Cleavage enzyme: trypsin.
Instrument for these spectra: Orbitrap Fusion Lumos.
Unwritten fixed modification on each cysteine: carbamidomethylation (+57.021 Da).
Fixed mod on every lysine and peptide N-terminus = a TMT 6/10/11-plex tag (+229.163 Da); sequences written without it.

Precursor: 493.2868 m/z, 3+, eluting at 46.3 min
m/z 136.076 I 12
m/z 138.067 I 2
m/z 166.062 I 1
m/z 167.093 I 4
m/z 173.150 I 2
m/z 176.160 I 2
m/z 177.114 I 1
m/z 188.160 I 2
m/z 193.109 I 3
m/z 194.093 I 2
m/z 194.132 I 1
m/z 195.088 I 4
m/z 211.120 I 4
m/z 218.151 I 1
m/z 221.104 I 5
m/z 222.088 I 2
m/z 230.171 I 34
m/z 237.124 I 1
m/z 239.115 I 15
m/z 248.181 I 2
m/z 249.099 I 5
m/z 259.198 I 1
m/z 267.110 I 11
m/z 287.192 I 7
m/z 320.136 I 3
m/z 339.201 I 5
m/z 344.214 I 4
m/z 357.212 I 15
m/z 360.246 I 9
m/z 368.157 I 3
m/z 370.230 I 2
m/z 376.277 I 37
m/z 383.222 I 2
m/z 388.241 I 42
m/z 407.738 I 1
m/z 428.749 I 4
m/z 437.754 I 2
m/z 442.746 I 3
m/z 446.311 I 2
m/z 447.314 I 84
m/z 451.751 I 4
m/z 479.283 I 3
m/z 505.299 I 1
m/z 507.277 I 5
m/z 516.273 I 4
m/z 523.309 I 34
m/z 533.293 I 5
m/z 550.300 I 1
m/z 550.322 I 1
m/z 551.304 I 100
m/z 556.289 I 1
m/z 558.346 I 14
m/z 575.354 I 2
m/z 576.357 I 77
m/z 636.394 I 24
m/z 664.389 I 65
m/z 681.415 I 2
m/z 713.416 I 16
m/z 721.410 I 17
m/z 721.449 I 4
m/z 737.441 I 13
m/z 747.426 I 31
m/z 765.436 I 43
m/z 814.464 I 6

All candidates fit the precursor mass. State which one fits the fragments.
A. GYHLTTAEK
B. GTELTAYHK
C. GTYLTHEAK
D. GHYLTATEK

C

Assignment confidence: 99%
Fragment matches: 136.076 Y immonium | 211.120 TH-CO internal | 221.104 TH-H2O internal | 230.171 whole tag | 239.115 TH internal | 249.099 HE-H2O internal | 259.198 a1 | 267.110 HE internal | 287.192 b1 | 357.212 y4++ | 360.246 a2 | 368.157 THE internal | 370.230 b2-H2O | 376.277 y1 | 388.241 b2 | 407.738 y5++ | 442.746 b6-H2O++ | 447.314 y2 | 451.751 b6++ | 516.273 b7++ | 523.309 a3 | 533.293 b3-H2O | 551.304 b3 | 558.346 y3-H2O | 576.357 y3 | 636.394 a4 | 664.389 b4 | 713.416 y4 | 737.441 a5 | 747.426 b5-H2O | 765.436 b5 | 814.464 y5